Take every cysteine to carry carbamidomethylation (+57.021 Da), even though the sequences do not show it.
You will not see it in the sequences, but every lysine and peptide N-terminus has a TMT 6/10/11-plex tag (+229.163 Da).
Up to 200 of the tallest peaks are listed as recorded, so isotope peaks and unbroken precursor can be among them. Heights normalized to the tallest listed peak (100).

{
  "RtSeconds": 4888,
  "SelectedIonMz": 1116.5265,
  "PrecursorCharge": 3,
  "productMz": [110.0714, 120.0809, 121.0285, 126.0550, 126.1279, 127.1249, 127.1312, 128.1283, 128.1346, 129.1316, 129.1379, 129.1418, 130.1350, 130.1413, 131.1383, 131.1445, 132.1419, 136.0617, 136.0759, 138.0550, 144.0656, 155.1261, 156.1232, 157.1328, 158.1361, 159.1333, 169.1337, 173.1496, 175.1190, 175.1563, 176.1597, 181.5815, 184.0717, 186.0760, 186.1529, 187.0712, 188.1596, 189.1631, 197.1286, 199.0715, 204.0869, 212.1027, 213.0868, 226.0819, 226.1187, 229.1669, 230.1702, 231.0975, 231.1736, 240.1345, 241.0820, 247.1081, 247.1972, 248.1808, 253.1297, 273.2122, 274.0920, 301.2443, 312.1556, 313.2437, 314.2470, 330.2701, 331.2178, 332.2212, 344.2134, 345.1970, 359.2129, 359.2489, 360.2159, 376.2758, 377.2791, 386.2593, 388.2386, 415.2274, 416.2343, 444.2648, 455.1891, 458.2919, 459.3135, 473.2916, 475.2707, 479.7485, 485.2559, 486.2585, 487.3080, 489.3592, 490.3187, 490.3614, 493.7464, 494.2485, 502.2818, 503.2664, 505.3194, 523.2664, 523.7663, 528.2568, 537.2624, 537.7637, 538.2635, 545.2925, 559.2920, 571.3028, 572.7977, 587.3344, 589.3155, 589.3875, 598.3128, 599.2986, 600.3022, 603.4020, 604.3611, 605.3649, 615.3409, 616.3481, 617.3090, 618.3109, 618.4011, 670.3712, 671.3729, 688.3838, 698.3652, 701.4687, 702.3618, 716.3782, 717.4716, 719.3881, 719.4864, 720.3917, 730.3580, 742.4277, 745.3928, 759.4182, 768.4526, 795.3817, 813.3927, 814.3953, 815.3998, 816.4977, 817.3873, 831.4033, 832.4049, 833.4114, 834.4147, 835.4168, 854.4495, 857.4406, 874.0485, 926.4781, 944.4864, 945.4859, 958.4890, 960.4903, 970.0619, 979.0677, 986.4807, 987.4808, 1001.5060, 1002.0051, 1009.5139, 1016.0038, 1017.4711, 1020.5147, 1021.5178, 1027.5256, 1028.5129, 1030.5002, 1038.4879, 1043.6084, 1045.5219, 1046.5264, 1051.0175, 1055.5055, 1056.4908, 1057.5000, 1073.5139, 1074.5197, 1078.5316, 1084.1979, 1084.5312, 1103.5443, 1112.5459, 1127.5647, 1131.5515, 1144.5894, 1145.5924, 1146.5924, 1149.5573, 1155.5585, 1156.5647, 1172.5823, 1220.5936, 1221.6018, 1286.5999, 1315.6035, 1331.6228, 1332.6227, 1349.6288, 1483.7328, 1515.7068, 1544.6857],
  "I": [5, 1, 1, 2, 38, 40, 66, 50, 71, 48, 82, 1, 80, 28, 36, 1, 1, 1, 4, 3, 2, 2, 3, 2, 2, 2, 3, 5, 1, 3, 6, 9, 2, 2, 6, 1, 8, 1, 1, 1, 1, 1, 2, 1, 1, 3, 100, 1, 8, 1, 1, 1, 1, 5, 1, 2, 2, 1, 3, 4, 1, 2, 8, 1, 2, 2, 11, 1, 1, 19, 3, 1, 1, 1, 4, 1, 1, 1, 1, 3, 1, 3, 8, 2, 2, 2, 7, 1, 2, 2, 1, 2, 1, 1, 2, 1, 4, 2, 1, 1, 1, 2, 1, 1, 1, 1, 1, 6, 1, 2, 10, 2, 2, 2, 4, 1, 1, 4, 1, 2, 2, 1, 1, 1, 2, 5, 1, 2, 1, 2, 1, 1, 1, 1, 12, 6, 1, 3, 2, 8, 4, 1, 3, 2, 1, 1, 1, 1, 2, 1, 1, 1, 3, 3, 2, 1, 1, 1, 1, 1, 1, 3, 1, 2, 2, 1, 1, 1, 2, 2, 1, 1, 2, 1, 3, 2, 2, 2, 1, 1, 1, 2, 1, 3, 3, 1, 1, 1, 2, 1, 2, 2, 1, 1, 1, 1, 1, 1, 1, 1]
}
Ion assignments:
376.2758	y1
490.3187	y2
604.3611	y3
719.3881	y4
834.4147	y5
1020.5147	y7
1149.5573	y8
1220.5936	y9
1349.6288	y10
359.2129	b1
416.2343	b2
503.2664	b3
617.3090	b4
716.3782	b5
831.4033	b6
944.4864	b7
359.2489	y1-NH3
473.2916	y2-NH3
587.3344	y3-NH3
702.3618	y4-NH3
817.3873	y5-NH3
1131.5515	y8-H2O
1331.6228	y10-H2O
485.2559	b3-H2O
599.2986	b4-H2O
698.3652	b5-H2O
813.3927	b6-H2O
926.4781	b7-H2O
1027.5256	b8-H3PO4
1156.5647	b9-H3PO4
1051.0175	b15-H3PO4++
331.2178	a1
388.2386	a2
475.2707	a3
589.3155	a4
688.3838	a5
616.3481	int(EEK)
745.3928	int(EEEK)
230.1702	whole tag
126.1279	reporter
127.1249	reporter
127.1312	reporter
128.1283	reporter
128.1346	reporter
129.1316	reporter
129.1379	reporter
129.1418	reporter
130.1350	reporter
130.1413	reporter
131.1383	reporter
131.1445	reporter
132.1419	reporter iso1
231.1736	whole tag iso1
332.2212	a1 iso1
360.2159	b1 iso1
377.2791	y1 iso1
486.2585	b3-H2O iso1
600.3022	b4-H2O iso1
605.3649	y3 iso1
618.3109	b4 iso1
720.3917	y4 iso1
814.3953	b6-H2O iso1
815.3998	b6-H2O iso2
832.4049	b6 iso1
833.4114	b6 iso2
835.4168	y5 iso1
945.4859	b7 iso1
1021.5178	y7 iso1
1221.6018	y9 iso1
1332.6227	y10-H2O iso1
Possible sequences:
  EGSNVDIT(+79.97)EEEEKEAESVDDNNK, probability 0.98
Mods: phosphorylation on T8 | Molecular formula: C126[13C]12H223N31[15N]3O59P | Precursor error: +0.9 ppm | Explained intensity: 77% | Source protein: Plasmodium RESA N-terminal domain-containing protein (PF3D7_0401800, Q8I207) | Position in protein: 300-322 | Organism: Plasmodium falciparum | Neutral mass: 3346.558 Da | Residues the ladder does not order: T8-K13, S17-V18

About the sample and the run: Organism: Plasmodium falciparum 3D7. Recorded for this sample: strain: 3D7 DiCre PP7-HA:loxP; material: schizonts (saponin-lysed parasite pellet); medium: RPMI 1640 with Albumax II in human erythrocytes; extract: SMOAC phosphopeptide enrichment, basic reversed-phase fractionation; tmt channels: vehicle (DMSO) vs rapamycin-induced PP7 disruption, 5 each; fraction: fraction 4. The enzyme used for digestion was trypsin. Instrument: Orbitrap Eclipse; fragmentation: HCD.